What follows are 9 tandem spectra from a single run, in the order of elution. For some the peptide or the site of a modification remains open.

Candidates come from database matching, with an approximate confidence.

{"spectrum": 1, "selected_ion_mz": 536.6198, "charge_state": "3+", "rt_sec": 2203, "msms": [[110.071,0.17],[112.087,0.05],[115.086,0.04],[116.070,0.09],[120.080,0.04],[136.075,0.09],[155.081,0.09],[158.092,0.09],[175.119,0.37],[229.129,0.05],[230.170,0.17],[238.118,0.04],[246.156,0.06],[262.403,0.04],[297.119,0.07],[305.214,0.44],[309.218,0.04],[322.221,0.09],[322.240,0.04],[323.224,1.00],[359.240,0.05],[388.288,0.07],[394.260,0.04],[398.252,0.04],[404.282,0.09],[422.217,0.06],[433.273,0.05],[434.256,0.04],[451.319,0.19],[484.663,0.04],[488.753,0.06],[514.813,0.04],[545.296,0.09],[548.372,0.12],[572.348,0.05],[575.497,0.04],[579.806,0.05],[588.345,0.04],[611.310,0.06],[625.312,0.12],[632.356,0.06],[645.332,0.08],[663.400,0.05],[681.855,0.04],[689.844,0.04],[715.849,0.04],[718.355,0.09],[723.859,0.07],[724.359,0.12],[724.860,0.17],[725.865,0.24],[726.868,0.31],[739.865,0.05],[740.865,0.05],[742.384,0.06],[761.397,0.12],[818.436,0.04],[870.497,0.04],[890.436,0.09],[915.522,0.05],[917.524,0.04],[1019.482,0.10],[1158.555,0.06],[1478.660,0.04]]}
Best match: (+304.21)-QRQ(+0.98)EELC(+57.02)LAR
How sure: 95%
Close rivals: none close
Elemental formula: C60[13C]7H115N19[15N]2O22S | Theoretical neutral mass: 1606.8422 Da | Error: -2.9 ppm | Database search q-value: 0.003 | Protein: Retinol-binding protein 4 (RBP4, P02753) | Organism: Homo sapiens
Labelled peaks: 305.214 is cleaved tag, 175.119 is y1, 761.397 is y6, 625.312 is b7²⁺, 1019.482 is y8, 890.436 is y7, 158.092 is y1-NH3, 545.296 is b6²⁺, 1158.555 is y9-NH3, 632.356 is y5, 488.753 is b5²⁺, 246.156 is y2, 112.087 is immonium R-NH3, 229.129 is y2-NH3, 572.348 is b2-NH3, 359.240 is y3, 433.273 is b1, 681.855 is b8²⁺

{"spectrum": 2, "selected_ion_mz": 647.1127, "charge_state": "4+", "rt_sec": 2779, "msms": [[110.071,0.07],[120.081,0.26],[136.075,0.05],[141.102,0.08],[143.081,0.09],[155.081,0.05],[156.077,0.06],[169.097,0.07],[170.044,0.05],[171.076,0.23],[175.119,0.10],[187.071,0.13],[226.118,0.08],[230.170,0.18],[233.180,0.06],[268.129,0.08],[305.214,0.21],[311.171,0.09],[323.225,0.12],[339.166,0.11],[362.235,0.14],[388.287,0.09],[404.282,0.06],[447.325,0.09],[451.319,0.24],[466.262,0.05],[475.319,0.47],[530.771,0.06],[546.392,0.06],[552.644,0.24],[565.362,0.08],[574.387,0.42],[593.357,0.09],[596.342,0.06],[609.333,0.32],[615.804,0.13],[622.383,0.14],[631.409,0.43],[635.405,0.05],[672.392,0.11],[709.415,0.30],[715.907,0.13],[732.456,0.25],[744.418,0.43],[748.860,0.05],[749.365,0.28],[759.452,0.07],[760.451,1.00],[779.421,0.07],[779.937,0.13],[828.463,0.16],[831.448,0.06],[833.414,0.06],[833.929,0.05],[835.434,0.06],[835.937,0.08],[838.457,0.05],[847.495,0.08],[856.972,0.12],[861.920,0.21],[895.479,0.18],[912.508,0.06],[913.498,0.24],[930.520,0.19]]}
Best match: none found

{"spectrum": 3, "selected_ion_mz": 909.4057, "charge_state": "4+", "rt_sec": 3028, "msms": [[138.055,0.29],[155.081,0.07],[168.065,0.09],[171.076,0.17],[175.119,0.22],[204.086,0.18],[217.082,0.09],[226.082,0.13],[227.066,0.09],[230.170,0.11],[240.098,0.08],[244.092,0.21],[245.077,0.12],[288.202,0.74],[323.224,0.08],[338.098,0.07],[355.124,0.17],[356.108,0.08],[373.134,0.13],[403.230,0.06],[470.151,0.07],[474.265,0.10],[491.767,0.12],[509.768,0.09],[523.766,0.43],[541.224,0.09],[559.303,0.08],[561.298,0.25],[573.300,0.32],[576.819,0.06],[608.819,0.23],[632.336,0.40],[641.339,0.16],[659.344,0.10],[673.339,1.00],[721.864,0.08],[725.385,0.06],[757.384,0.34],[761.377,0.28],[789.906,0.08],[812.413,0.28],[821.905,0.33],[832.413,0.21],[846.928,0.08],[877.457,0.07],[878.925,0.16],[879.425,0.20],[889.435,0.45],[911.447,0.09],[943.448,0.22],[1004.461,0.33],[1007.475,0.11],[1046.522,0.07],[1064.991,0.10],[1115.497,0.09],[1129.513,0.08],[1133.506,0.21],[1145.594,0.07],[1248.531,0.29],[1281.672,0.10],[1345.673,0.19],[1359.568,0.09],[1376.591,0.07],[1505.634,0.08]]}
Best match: (+304.21)-TAM(+15.99)STPHVAEPAENEQDEQDEN(+0.98)GAEASADLR as its M+1 isotope
How sure: 90%
Close rivals: none close
Elemental formula: C140[13C]7H230N40[15N]2O63S | Theoretical neutral mass: 3632.5981 Da | Protein: Moesin (MSN, P26038) | Organism: Homo sapiens
Labelled peaks: 673.339 is b10²⁺, 288.202 is y2, 889.435 is y9, 523.766 is b7²⁺, 632.336 is y6, 757.384 is b12²⁺, 821.905 is b13²⁺, 1004.461 is y10, 573.300 is b8²⁺, 1248.531 is y12, 761.377 is y7, 812.413 is b5, 561.298 is y5, 608.819 is b9²⁺, 175.119 is y1, 943.448 is b15²⁺, 832.413 is y8, 1133.506 is y11, 244.092 is EN internal, 879.425 is b14²⁺ iso1, 1345.673 is b10, 355.124 is ENE-H2O internal, 878.925 is b14²⁺, 226.082 is EN-H2O internal, 373.134 is ENE internal, 245.077 is DE internal, 1007.475 is b16²⁺, 474.265 is y4, 1064.991 is b17²⁺, 1281.672 is b10-CH4SO, 1115.497 is y11-H2O, 1359.568 is y13-NH3, 541.224 is PAENE internal, 217.082 is DE-CO internal, 227.066 is DE-H2O internal, 721.864 is b11²⁺, 1505.634 is y14, 1129.513 is b18²⁺, 1145.594 is b8, 1046.522 is b7, 1376.591 is y13, 403.230 is y3

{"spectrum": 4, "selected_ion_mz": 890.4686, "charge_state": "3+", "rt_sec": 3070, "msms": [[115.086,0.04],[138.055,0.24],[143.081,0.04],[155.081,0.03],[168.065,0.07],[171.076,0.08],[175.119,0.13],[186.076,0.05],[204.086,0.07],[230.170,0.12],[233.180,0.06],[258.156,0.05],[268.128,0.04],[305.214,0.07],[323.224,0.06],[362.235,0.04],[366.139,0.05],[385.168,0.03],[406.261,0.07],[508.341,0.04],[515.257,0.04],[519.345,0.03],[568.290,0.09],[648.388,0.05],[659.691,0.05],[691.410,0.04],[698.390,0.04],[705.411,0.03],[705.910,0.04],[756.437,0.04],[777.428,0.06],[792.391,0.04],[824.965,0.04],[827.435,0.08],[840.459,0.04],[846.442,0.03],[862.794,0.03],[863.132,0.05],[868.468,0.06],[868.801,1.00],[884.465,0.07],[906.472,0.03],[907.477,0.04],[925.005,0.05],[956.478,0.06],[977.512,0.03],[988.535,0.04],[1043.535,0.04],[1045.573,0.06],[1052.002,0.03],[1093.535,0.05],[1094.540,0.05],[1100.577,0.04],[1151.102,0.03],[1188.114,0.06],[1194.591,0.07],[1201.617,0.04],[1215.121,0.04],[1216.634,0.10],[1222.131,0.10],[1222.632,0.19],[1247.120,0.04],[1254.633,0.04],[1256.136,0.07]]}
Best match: (+304.21)-TLEEEAK(+304.21)THEAQIQEM(+15.99)R as its M+2 isotope
How sure: 90%
Close rivals: none close
Elemental formula: C100[13C]14H189N27[15N]4O39S | Theoretical neutral mass: 2666.3831 Da | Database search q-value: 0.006 | Protein: Myosin-9 (MYH9, P35579) | Organism: Homo sapiens
Labelled peaks: 868.801 is p-CH4SO³⁺ iso1, 175.119 is y1, 827.435 is y7-CH4SO, 406.261 is b1, 1194.591 is y10-CH4SO, 305.214 is cleaved tag, 956.478 is y8-CH4SO, 868.468 is p-CH4SO³⁺, 777.428 is b4, 1094.540 is y9-CH4SO iso1, 1093.535 is y9-CH4SO, 648.388 is b3, 258.156 is y2-CH4SO, 907.477 is b5 iso1, 988.535 is b12²⁺, 705.910 is b7²⁺ iso1, 515.257 is y4-CH4SO, 519.345 is b2, 705.411 is b7²⁺, 906.472 is b5, 977.512 is b6

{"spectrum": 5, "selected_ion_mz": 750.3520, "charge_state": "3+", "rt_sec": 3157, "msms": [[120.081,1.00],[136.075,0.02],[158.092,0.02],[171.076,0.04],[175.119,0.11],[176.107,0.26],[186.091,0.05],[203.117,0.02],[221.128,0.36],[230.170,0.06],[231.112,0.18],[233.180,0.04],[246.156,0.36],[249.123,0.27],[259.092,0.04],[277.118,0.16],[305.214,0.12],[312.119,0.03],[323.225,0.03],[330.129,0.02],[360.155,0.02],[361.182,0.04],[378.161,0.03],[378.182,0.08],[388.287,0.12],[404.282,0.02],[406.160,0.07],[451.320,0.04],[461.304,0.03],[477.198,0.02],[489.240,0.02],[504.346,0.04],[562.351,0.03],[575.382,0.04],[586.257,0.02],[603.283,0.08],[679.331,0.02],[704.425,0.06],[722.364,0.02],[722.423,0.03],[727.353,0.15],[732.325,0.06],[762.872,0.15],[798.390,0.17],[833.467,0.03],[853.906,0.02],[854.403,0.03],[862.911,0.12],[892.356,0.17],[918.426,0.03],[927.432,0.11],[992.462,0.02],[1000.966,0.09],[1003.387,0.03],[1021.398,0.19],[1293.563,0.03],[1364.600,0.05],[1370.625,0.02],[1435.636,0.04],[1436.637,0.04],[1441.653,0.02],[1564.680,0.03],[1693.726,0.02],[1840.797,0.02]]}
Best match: FTFEEAAK(+304.21)EC(+57.02)ENQDAR
How sure: 99%
Close rivals: none close
Elemental formula: C89[13C]7H146N24[15N]2O34S | Theoretical neutral mass: 2248.0391 Da | Error: -2.2 ppm | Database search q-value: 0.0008 | Protein: Versican core protein (VCAN, P13611) | Organism: Homo sapiens
Labelled peaks: 120.081 is immonium F, 246.156 is y2, 221.128 is a2, 249.123 is b2, 1021.398 is y8, 231.112 is b2-H2O, 798.390 is y11²⁺, 892.356 is y7, 277.118 is FE internal, 762.872 is y10²⁺, 727.353 is y9²⁺, 305.214 is cleaved tag, 862.911 is y12²⁺, 175.119 is y1, 927.432 is y13²⁺, 1000.966 is y14²⁺, 378.182 is b3-H2O, 603.283 is y5, 406.160 is FEE internal, 732.325 is y6, 704.425 is EAAK(+304.21) internal, 575.382 is AAK(+304.21) internal, 504.346 is AK(+304.21) internal, 259.092 is EE internal, 361.182 is y3, 1003.387 is y8-H2O, 312.119 is EEA-H2O internal, 918.426 is y13-H2O²⁺, 854.403 is y12-NH3²⁺, 562.351 is K(+304.21)E internal, 330.129 is EEA internal, 489.240 is y4, 586.257 is y5-NH3, 158.092 is y1-NH3, 992.462 is y14-NH3²⁺, 477.198 is FEEA internal, 853.906 is y12-H2O²⁺

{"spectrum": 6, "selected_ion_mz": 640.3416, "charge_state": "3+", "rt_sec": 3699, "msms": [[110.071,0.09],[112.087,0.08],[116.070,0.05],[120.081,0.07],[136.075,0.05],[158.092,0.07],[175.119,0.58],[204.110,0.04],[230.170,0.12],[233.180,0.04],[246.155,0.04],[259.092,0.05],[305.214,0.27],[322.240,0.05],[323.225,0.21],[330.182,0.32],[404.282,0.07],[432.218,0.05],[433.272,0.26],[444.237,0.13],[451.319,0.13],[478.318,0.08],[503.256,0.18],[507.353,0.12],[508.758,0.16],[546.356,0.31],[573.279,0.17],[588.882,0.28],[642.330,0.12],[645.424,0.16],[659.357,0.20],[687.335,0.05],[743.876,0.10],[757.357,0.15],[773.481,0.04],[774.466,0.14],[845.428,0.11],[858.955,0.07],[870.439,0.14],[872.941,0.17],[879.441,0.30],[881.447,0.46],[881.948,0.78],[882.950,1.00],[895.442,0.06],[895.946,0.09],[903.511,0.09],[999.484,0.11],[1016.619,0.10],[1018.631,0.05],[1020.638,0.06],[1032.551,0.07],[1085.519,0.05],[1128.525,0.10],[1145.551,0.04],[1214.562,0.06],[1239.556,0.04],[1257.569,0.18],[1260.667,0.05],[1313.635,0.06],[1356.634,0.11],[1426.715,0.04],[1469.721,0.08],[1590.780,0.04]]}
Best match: (+304.21)-QLVEEELDRAQER
How sure: 99%
Close rivals: none close
Elemental formula: C74[13C]7H136N22[15N]2O29 | Theoretical neutral mass: 1918.0081 Da | Error: -2.6 ppm | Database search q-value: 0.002
Labelled peaks: 175.119 is y1, 330.182 is y5²⁺, 546.356 is b2, 305.214 is cleaved tag, 433.272 is b1, 659.357 is y5, 1257.569 is y10-NH3, 503.256 is y4, 573.279 is y9²⁺, 645.424 is b3, 508.758 is y8²⁺, 757.357 is y6-NH3, 774.466 is b4, 870.439 is y7-NH3, 444.237 is y7²⁺, 642.330 is y5-NH3, 999.484 is y8-NH3, 1356.634 is y11-NH3, 743.876 is y12²⁺, 1128.525 is y9-NH3, 903.511 is b5, 112.087 is immonium R-NH3, 1469.721 is y12-NH3, 1032.551 is b6, 158.092 is y1-NH3, 687.335 is y11²⁺, 259.092 is EE internal, 1260.667 is b8, 432.218 is y3, 1145.551 is y9

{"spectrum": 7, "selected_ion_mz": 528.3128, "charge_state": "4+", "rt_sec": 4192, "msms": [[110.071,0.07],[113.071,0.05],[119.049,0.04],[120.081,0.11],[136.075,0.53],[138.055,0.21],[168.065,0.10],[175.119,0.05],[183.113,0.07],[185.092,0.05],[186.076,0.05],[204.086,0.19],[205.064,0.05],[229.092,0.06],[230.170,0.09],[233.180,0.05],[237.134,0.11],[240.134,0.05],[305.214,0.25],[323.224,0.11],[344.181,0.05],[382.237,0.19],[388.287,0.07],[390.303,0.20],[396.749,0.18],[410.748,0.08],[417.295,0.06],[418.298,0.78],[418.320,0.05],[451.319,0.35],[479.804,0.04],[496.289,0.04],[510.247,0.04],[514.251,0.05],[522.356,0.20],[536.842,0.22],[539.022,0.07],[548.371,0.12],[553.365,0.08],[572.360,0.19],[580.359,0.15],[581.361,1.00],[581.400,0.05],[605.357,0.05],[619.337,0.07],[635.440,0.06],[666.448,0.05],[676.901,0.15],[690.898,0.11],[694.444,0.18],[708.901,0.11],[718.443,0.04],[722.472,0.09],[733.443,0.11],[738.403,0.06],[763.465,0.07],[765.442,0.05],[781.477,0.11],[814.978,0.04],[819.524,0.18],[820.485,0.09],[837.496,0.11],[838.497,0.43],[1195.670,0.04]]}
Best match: (+304.21)-IYIS(-18.01)GM(+15.99)APRPSLAK(+304.21)
How sure: 85%
Close rivals: none close
Elemental formula: C84[13C]14H162N20[15N]4O24S | Theoretical neutral mass: 2109.2266 Da | Error: -2.1 ppm | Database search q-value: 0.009 | Protein: Vitronectin (VTN, P04004) | Organism: Homo sapiens
Labelled peaks: 581.361 is b2, 418.298 is b1, 136.075 is immonium Y, 451.319 is y1, 305.214 is cleaved tag, 536.842 is y7²⁺, 522.356 is y2, 390.303 is a1, 572.360 is y8²⁺, 819.524 is y5, 694.444 is b3, 676.901 is y11-CH4SO²⁺, 733.443 is y12-CH4SO²⁺, 708.901 is y11²⁺, 722.472 is y4, 820.485 is b5, 553.365 is a2, 183.113 is IS(-18.01) internal, 763.465 is b4, 738.403 is b11²⁺, 635.440 is y3, 185.092 is PS internal, 240.134 is IS(-18.01)G internal, 205.064 is GM(+15.99) internal, 765.442 is y12²⁺, 666.448 is a3, 479.804 is y6-NH3²⁺

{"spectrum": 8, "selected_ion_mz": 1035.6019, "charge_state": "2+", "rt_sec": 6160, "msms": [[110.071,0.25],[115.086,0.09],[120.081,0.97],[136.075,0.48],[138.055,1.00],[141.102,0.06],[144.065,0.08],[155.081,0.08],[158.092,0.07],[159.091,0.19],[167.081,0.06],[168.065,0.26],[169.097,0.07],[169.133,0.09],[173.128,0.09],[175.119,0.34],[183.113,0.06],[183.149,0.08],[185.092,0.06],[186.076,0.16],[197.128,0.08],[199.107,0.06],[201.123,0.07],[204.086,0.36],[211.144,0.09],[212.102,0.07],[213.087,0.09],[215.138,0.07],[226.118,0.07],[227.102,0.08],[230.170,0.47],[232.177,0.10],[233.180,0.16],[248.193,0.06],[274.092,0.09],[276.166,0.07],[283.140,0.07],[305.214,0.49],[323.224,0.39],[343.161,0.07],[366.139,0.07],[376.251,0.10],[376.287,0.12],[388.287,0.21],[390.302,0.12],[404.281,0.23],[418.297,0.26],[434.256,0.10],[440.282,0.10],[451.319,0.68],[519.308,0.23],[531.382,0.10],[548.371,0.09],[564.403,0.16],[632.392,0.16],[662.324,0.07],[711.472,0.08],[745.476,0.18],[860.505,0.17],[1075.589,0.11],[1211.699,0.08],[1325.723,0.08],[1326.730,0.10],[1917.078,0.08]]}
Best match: (+304.21)-VDLLN(+0.98)QEIEFLK(+304.21)
How sure: 95%
Close rivals: none close
Elemental formula: C83[13C]14H158N16[15N]4O28 | Theoretical neutral mass: 2069.1906 Da | Error: -0.6 ppm | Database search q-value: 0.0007 | Protein: Keratin, type II cytoskeletal 2 epidermal (KRT2, P35908) | Organism: Homo sapiens
Labelled peaks: 120.081 is immonium F, 451.319 is y1, 305.214 is cleaved tag, 519.308 is b2, 404.281 is b1, 745.476 is b4, 860.505 is b5, 564.403 is y2, 632.392 is b3, 376.287 is a1, 1326.730 is y8 iso1, 1325.723 is y8, 711.472 is y3

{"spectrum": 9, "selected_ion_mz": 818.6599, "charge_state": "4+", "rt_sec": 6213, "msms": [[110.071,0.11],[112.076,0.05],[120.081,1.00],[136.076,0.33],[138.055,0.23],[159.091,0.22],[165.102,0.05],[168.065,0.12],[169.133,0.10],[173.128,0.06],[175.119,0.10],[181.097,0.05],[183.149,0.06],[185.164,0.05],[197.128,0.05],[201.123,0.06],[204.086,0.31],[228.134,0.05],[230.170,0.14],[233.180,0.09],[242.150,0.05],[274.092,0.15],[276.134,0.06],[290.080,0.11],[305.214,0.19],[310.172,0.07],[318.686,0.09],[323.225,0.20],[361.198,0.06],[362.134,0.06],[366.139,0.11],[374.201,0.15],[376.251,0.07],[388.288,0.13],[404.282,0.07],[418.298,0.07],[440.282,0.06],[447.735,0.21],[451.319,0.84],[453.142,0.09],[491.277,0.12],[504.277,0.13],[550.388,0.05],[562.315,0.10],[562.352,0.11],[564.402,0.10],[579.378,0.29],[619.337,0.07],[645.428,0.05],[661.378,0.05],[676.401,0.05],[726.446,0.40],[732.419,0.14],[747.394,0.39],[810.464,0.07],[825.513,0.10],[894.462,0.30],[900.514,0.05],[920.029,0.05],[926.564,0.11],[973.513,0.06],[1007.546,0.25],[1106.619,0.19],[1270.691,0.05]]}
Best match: (+304.21)-AN(+0.98)QQFLVYC(+57.02)EIDGSGN(+0.98)GWTVFQK(+304.21)
How sure: 95%
Close rivals: none close
Elemental formula: C135[13C]14H221N31[15N]4O45S | Theoretical neutral mass: 3270.6153 Da | Error: -1.5 ppm | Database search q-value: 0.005 | Protein: Fibrinogen gamma chain (FGG, P02679) | Organism: Homo sapiens
Labelled peaks: 120.081 is immonium F, 451.319 is y1, 726.446 is y3, 747.394 is b4, 136.076 is immonium Y, 894.462 is b5, 579.378 is y2, 1007.546 is b6, 159.091 is immonium W, 1106.619 is b7, 305.214 is cleaved tag, 491.277 is b2, 290.080 is C(+57.02)E internal, 562.352 is y2-NH3, 926.564 is y5, 825.513 is y4, 453.142 is YC(+57.02)E internal, 376.251 is b1, 619.337 is b3, 201.123 is TV internal, 173.128 is TV-CO internal, 276.134 is QF internal

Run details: The sample derives from Homo sapiens. The proteins underwent trypsin digestion. Instrument: Orbitrap Exploris 480 (fragmentation by HCD).